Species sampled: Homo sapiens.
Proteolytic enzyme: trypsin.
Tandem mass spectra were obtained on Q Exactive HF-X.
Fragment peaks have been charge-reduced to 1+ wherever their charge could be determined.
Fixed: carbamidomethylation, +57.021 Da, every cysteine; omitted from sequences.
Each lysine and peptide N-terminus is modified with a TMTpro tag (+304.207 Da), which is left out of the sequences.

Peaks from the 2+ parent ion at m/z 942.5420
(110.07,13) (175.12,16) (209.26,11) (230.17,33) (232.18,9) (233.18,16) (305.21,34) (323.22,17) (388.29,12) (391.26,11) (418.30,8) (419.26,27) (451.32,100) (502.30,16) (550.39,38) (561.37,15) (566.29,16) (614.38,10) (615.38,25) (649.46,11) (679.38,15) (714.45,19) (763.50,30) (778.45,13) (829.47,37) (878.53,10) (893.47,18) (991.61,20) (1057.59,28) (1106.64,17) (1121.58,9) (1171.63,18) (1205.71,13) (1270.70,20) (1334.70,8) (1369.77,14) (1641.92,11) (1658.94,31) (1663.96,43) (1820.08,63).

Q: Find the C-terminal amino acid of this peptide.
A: Lysine, written K.

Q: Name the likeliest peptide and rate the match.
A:
1) NM[Oxidation]IVDLDNVVK | 99%

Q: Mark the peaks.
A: 451.32 [y1], 550.39 [y2], 649.46 [y3], 763.50 [y4], 878.53 [y5], 991.61 [y6], 1106.64 [y7], 1205.71 [y8], 419.26 [b1], 566.29 [b2], 679.38 [b3], 778.45 [b4], 893.47 [b5], 1121.58 [b7], 1334.70 [b9], 502.30 [b2-CH4SO], 615.38 [b3-CH4SO], 714.45 [b4-CH4SO], 829.47 [b5-CH4SO], 1057.59 [b7-CH4SO], 1171.63 [b8-CH4SO], 1270.70 [b9-CH4SO], 1369.77 [b10-CH4SO], 391.26 [a1], 305.21 [intact tag]

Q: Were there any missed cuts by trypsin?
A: No missed sites.